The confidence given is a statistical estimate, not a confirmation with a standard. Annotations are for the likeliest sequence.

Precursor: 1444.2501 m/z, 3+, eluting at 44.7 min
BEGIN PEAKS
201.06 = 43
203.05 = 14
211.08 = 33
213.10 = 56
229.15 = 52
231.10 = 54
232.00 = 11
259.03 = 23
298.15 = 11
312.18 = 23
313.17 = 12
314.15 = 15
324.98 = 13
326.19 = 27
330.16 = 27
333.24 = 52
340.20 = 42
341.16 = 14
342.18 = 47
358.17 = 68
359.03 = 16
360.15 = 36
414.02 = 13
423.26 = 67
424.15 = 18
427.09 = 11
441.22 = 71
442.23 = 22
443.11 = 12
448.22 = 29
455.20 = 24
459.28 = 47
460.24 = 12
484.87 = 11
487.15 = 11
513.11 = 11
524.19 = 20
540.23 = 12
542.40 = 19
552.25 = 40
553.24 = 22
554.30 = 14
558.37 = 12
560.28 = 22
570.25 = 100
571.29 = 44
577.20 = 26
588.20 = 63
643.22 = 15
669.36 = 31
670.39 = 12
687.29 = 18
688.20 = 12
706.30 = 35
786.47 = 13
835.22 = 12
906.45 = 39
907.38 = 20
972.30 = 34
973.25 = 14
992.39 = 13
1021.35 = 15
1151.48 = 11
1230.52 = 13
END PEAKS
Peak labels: 570.25 -> b5-H2O; 441.22 -> b4-H2O; 358.17 -> b3; 588.20 -> b5; 229.15 -> b2; 333.24 -> y3; 459.28 -> b4; 571.29 -> b5-H2O isotope; 201.06 -> a2; 340.20 -> b3-H2O; 906.45 -> y8; 706.30 -> y6; 211.08 -> b2-H2O; 669.36 -> b6-H2O; 448.22 -> y4; 330.16 -> a3; 577.20 -> y5; 442.23 -> b4-H2O isotope; 560.28 -> y5-NH3 or a5; 907.38 -> y8 isotope; 687.29 -> b6; 359.03 -> b3 isotope; 1021.35 -> y9; 670.39 -> b6-H2O isotope; 460.24 -> b4 isotope; 835.22 -> y7
Ranking:
#1 EVETEVPVEEDESADEETETTSTEEEKEEDAEEEDGEK (fairly high, 90%)
PTMs: none; Chemical formula: C172H264N40O90; Calculated mass: 4329.7311 Da; Precursor mass error: -0.6 ppm; Explained intensity: 55%; Backbone bonds with an ion: 12 of 37; Measured neutral mass: 4329.728 Da

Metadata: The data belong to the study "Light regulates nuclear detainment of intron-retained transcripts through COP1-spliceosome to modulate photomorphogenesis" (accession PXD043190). The sample material stems from Arabidopsis thaliana. Experimental condition: genotype: DCS6 overexpression (YFP tag); treatment: immunoprecipitation bait DCS6 (YFP tag). Proteolysis was carried out with trypsin. Spectra from Orbitrap Fusion, fragmentation method HCD. Fragment tolerance: 0.5 m/z.